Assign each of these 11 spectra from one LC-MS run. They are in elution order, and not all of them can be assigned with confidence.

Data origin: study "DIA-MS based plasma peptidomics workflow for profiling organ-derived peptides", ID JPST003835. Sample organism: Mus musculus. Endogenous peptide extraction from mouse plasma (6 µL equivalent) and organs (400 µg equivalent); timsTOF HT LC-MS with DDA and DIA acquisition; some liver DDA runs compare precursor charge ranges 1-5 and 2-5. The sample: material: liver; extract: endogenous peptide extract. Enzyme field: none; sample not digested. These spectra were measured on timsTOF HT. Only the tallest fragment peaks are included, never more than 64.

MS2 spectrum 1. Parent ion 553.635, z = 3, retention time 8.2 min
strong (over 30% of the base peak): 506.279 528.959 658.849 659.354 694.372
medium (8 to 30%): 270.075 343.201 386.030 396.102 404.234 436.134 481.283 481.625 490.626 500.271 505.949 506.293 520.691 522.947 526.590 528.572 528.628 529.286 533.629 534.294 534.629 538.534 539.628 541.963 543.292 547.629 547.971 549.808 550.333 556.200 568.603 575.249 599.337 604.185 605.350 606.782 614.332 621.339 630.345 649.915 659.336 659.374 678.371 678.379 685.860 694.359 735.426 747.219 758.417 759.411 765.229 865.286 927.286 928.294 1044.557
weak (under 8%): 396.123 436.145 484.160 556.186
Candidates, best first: {"(ac)-TKAGSKGGNLRDKLDG": "90%"}
Formula: C68H119N23O25
Theoretical neutral mass: 1657.8747 Da
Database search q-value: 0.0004
Organism: Mus musculus
Measured neutral mass: 1657.883 Da
Assignments: 343.201 is b3, 505.949 is y15 3+, 506.279 is y15 3+ 13C, 547.629 is p-H2O 3+, 547.971 is p-NH3 3+, 614.332 is b12 2+, 621.339 is y12-H2O 2+, 630.345 is y12 2+, 658.849 is y13 2+, 659.354 is y13 2+ 13C, 678.371 is b13 2+, 685.860 is y14-NH3 2+, 694.372 is y14 2+, 758.417 is y15 2+, 1044.557 is y10

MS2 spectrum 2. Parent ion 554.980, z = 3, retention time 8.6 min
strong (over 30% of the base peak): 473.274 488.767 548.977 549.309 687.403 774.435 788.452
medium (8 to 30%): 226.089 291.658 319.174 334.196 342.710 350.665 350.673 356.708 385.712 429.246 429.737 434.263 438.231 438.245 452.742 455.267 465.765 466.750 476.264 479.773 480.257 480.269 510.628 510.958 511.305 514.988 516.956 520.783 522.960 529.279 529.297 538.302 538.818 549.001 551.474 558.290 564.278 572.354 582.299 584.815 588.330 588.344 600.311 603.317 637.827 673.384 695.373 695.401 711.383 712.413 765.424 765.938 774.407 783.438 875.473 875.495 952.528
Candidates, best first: {"QKRADLYTVESKKP": "90%"}
Formula: C73H123N21O23
Theoretical neutral mass: 1661.9101 Da
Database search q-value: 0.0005
Organism: Mus musculus
Measured neutral mass: 1661.918 Da
Assignments: 291.658 is b5-NH3 2+, 356.708 is b6 2+, 438.245 is b7 2+, 473.274 is internal-ESKK, 476.264 is y8 2+, 480.257 is b8-NH3 2+, 488.767 is b8 2+, 529.297 is b9-H2O 2+, 538.302 is b9 2+, 548.977 is p-H2O 3+, 549.309 is p-NH3 3+, 582.299 is b5-NH3, 588.330 is y5, 637.827 is b11-NH3 2+, 687.403 is y6, 695.373 is b6-NH3, 712.413 is b6, 765.424 is b13-H2O 2+, 774.435 is b13 2+, 788.452 is y7, 875.473 is b7

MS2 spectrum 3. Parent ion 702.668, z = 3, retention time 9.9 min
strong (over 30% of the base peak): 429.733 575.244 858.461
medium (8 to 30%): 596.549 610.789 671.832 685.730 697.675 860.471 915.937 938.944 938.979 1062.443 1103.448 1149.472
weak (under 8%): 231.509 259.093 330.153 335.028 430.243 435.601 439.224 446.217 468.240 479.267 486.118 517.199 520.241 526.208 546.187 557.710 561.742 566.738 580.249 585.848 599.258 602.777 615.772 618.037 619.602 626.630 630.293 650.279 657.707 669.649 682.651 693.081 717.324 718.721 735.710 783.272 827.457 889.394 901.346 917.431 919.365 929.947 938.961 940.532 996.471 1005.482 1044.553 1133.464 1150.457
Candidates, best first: {"VMEEKESNDSVPEVKEEK": "60%", "none of these": "40%"}
Measured neutral mass: 2104.982 Da
Assignments: 259.093 is internal-EE, 429.733 is y7 2+, 479.267 is y8 2+, 566.738 is b10-NH3 2+, 575.244 is b10 2+, 615.772 is b11-H2O 2+, 669.649 is y17 3+, 671.832 is y12-H2O 2+, 858.461 is y7, 915.937 is b16 2+, 929.947 is y16-NH3 2+, 1044.553 is y9, 1062.443 is b9, 1149.472 is b10

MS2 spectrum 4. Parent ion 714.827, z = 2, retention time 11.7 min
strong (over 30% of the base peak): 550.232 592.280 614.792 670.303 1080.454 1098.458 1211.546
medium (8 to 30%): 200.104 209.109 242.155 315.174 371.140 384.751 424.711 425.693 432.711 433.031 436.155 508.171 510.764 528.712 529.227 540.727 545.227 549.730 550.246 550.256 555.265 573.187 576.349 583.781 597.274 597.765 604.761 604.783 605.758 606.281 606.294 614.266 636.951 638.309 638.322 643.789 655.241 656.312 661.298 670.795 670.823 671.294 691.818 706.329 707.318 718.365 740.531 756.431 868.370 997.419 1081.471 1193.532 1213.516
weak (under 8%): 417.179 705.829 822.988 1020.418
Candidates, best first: {"PKGPEEDDETIQA": "99%"}
Formula: C59H93N15O26
Theoretical neutral mass: 1427.6416 Da
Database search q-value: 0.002
Organism: Mus musculus
Measured neutral mass: 1427.639 Da
Assignments: 200.104 is y2-H2O, 540.727 is b10-H2O 2+, 549.730 is b10 2+, 597.274 is b11-H2O 2+, 597.765 is b11-NH3 2+, 606.281 is b11 2+, 638.309 is b6, 661.298 is b12-H2O 2+, 670.303 is b12 2+, 705.829 is p-H2O 2+, 706.329 is p-H2O 2+ 13C, 868.370 is b8, 997.419 is b9, 1080.454 is b10-H2O, 1098.458 is b10, 1193.532 is b11-H2O, 1211.546 is b11

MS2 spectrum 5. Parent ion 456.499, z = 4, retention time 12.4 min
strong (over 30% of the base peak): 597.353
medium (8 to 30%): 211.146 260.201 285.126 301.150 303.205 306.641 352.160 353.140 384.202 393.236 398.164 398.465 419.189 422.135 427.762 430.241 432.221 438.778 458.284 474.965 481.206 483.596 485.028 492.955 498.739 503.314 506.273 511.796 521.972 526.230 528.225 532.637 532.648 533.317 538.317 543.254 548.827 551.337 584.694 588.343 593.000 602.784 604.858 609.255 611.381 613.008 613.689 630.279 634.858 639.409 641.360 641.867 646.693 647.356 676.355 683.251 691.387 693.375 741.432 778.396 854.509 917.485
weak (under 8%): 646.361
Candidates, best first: {"KGDNQSPIELHTKDIK": "99%"}
Formula: C78H131N23O27
Theoretical neutral mass: 1821.9585 Da
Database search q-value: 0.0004
Organism: Mus musculus
Measured neutral mass: 1821.967 Da
Assignments: 260.201 is y2, 301.150 is b3, 306.641 is b6-H2O 2+, 398.164 is b4-NH3, 427.762 is y7 2+, 483.596 is b13 3+, 503.314 is y4, 526.230 is b5-NH3, 543.254 is b5, 548.827 is y9 2+, 588.343 is y10-H2O 2+, 597.353 is y10 2+, 630.279 is b6, 691.387 is internal-PIELHT, 741.432 is y6, 854.509 is y7

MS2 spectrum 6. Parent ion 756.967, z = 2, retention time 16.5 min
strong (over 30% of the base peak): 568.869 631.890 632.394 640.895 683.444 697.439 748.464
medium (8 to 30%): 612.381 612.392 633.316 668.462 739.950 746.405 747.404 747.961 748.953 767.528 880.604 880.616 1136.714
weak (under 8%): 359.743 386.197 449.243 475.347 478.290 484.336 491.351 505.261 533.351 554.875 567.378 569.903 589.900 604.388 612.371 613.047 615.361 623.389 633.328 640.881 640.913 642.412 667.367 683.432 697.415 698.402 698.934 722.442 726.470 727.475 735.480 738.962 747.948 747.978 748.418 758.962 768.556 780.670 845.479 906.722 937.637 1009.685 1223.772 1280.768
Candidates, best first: {"AKKRIAVIGAGASGLT": "99%"}
Formula: C66H121N21O19
Theoretical neutral mass: 1511.9148 Da
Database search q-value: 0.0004
Organism: Mus musculus
Measured neutral mass: 1511.919 Da
Assignments: 484.336 is b4, 505.261 is y6, 533.351 is b11 2+, 568.869 is b12 2+, 612.381 is b13 2+, 631.890 is b14-H2O 2+, 632.394 is b14-H2O 2+ 13C, 633.316 is y8, 640.895 is b14 2+, 668.462 is b6, 697.439 is b15 2+, 746.405 is y9, 747.961 is p-H2O 2+, 748.464 is p-NH3 2+, 767.528 is b7, 845.479 is y10, 880.604 is b8, 937.637 is b9, 1136.714 is b12, 1223.772 is b13, 1280.768 is b14

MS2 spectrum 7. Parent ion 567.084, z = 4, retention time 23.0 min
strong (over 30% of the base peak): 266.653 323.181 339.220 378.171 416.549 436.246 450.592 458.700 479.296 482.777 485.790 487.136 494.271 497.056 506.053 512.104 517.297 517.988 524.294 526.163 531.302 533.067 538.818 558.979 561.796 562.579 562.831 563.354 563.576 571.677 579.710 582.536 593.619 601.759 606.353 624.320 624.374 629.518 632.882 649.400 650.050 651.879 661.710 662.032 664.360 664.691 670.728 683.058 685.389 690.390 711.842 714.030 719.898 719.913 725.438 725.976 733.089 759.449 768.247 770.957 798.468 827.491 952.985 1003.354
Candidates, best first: {"HPSLPPVVHTVHGKVLGKYVT": "60%", "none of these": "40%"}
Measured neutral mass: 2264.307 Da
Assignments: 482.777 is b9 2+, 524.294 is b10-H2O 2+, 562.579 is p-H2O 4+, 562.831 is p-NH3 4+, 683.058 is b19 3+, 719.913 is y13 2+, 827.491 is b8

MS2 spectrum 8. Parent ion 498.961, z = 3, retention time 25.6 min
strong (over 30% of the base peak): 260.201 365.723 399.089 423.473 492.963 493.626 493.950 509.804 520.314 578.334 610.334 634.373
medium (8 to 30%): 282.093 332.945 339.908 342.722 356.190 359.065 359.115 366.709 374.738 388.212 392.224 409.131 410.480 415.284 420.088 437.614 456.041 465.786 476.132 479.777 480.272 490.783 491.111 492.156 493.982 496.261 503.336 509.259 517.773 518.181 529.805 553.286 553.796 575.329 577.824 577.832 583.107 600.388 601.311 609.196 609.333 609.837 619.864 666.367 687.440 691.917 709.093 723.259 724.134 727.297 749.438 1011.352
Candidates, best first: {"QVIHRLPMPYLK": "85%", "none of these": "15%"}
Formula: C70H115N19O15S
Theoretical neutral mass: 1493.8541 Da
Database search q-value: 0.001
Measured neutral mass: 1493.861 Da
Assignments: 260.201 is y2, 365.723 is b6-NH3 2+, 479.777 is b8-NH3 2+, 492.963 is p-H2O 3+, 520.314 is y4, 577.832 is y9 2+, 609.333 is b10-H2O 2+, 609.837 is b10-NH3 2+, 610.334 is b10-NH3 2+ 13C, 634.373 is b5, 666.367 is b11-NH3 2+

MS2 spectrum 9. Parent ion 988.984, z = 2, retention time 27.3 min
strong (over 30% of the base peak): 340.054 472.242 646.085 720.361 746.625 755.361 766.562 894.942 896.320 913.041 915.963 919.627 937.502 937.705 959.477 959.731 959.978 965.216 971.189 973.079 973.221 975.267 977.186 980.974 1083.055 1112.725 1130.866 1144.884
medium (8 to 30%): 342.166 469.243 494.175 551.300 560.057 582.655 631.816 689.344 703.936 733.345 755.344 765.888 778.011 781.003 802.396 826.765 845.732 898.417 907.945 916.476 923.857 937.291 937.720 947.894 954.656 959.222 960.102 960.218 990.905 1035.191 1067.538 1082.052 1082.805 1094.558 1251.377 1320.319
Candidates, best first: {"STPTGITDHIAQGPEPNLE": "90%"}
Formula: C84H133N23O32
Theoretical neutral mass: 1975.9487 Da
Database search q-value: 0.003
Organism: Mus musculus
Measured neutral mass: 1975.953 Da
Assignments: 472.242 is y4, 631.816 is b13-NH3 2+, 755.361 is y7, 894.942 is y17 2+, 1067.538 is y10, 1094.558 is b11

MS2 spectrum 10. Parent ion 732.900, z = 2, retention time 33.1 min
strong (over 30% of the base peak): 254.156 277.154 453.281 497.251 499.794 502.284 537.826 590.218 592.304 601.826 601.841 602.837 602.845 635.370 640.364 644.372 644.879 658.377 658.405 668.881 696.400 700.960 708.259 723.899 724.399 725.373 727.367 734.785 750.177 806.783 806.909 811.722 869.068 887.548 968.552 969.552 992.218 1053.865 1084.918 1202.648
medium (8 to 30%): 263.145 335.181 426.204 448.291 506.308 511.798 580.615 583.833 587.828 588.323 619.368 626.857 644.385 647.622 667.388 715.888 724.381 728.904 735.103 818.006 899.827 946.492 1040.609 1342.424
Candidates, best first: {"EGLEAARLKAYLM": "90%"}
Formula: C65H109N17O19S
Theoretical neutral mass: 1463.7806 Da
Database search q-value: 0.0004
Organism: Mus musculus
Measured neutral mass: 1463.785 Da
Assignments: 263.145 is y2, 426.204 is y3, 497.251 is y4, 601.826 is b11 2+, 658.377 is b12 2+, 723.899 is p-H2O 2+, 724.381 is p-NH3 2+, 724.399 is p-H2O 2+ 13C, 727.367 is b7, 968.552 is b9, 969.552 is b9 13C, 1202.648 is b11

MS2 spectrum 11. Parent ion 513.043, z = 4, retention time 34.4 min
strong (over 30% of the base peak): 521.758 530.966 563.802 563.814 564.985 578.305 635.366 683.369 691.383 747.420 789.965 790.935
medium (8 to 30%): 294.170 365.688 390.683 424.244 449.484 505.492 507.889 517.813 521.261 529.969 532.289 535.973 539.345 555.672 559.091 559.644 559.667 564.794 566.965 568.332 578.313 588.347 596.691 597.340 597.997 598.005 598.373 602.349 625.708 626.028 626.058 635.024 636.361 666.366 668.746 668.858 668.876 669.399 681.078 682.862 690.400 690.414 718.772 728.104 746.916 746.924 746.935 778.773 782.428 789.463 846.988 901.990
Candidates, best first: {"RHMESRIMIPLKISPLQ": "80%", "none of these": "20%"}
Measured neutral mass: 2048.143 Da
Assignments: 294.170 is b2, 390.683 is b6-NH3 2+, 521.261 is b8 2+, 535.973 is b13 3+, 564.985 is b14 3+, 597.340 is b15 3+, 635.024 is b16 3+, 682.862 is b11 2+, 746.916 is b12 2+, 846.988 is b14 2+